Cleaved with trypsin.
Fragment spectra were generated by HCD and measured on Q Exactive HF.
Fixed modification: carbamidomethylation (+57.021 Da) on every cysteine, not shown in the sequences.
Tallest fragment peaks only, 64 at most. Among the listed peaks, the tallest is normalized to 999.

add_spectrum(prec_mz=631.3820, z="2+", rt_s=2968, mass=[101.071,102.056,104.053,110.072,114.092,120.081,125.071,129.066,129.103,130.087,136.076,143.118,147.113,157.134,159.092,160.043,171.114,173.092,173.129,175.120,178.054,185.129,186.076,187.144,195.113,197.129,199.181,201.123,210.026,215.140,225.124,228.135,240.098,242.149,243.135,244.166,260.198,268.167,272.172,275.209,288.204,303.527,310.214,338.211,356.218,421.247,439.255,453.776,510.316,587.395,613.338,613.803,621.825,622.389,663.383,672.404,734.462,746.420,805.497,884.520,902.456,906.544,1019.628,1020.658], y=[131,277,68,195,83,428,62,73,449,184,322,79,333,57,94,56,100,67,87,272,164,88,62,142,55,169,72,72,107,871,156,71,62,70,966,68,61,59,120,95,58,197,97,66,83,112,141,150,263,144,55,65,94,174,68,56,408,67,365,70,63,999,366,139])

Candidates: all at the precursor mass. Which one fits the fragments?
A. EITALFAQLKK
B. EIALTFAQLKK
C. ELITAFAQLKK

ELITAFAQLKK (C). Matched fragment ions of the b and y series: 8 for A, 8 for B and 12 for C.

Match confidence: almost certain
Assignments: 147.11: y1 +K; 275.21: y2 +K; 587.40: y5 +AQL; 734.46: y6 +F; 805.50: y7 +A; 906.54: y8 +T; 453.78: y8++; 1019.63: y9 +I; 510.32: y9++; 243.14: b2 +EL; 356.22: b3 +I; 746.42: b7; 129.10: y1-H2O; 130.09: y1-NH3; 225.12: b2-H2O; 338.21: b3-H2O; 439.26: b4-H2O; 102.06: a1; 215.14: a2; 173.09: int TA; 242.15: int QL; 101.07: imm Q; 120.08: imm F